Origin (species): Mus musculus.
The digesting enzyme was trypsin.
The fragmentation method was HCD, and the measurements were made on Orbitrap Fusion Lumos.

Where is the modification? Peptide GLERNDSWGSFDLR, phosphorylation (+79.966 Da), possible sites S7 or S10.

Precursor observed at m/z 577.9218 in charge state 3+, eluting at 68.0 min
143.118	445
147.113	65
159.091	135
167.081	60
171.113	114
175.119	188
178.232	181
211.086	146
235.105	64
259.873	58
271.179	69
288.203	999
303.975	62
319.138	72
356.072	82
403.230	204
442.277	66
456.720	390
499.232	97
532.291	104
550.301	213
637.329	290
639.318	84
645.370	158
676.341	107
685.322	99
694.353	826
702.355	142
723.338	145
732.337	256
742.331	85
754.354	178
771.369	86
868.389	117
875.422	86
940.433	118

S7 carries the modification: GLERNDS[Phospho]WGSFDLR. The assignment to S7 agrees with y5+ at 637.329 and y6+ at 694.353, while the assignment to S10 does not.

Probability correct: 99%
Identified fragments:
mz,ion
143.118,a2+
159.091,imm(W)
171.113,b2+
175.119,y1+
271.179,y2-NH3+
288.203,y2+
403.230,y3+
499.232,b9-H3PO4++
532.291,y4-H2O+
550.301,y4+
637.329,y5+
676.341,y6-H2O+
685.322,b6+
694.353,y6+
732.337,y12-H3PO4++
754.354,b7-H3PO4+
940.433,b8-H3PO4+